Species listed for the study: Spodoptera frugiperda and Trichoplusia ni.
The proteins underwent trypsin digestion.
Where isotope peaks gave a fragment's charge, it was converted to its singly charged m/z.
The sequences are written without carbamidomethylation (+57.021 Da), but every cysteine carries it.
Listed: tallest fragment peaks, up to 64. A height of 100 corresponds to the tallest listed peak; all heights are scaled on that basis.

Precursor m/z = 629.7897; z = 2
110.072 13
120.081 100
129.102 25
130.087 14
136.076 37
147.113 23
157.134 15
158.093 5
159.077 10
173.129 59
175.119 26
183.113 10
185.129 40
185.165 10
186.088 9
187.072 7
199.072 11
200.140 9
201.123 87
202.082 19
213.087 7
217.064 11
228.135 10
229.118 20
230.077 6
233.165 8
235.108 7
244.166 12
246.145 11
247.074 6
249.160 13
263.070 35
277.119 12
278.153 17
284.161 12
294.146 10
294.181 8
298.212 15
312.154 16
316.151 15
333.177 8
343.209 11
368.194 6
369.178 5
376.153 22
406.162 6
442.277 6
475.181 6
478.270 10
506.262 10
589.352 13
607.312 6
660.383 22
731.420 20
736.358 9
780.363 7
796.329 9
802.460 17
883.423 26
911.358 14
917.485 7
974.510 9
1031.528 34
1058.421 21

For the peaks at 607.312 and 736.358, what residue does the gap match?
Here the gap is 129.046, a match for glutamate (E) with its residue mass of 129.043.

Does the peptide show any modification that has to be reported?
Yep: oxidation on M1.

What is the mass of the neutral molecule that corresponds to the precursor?
First m/z − 1.00728, then × 2: 1257.565 Da.

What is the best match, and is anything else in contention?
M[Oxidation]DIFEESIMK [99%]

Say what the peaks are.
- imm. F, 120.081
- y1-H2O, 129.102
- y1-NH3, 130.087
- y1, 147.113
- b2-CH4SO, 199.072
- b2, 263.070
- y2, 278.153
- b3-CH4SO, 312.154
- b3, 376.153
- int(FEE), 406.162
- y4, 478.270
- y5, 607.312
- y6, 736.358
- y7, 883.423

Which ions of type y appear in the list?
y1, y2, y4, y5, y6 and y7.

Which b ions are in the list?
b2 and b3.

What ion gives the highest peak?
What appears at m/z 120.081 is imm. F, namely the immonium ion of phenylalanine.

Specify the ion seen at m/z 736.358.
The m/z 736.358 peak is y6, meaning the last 6 residues (EESIMK), charge 1+.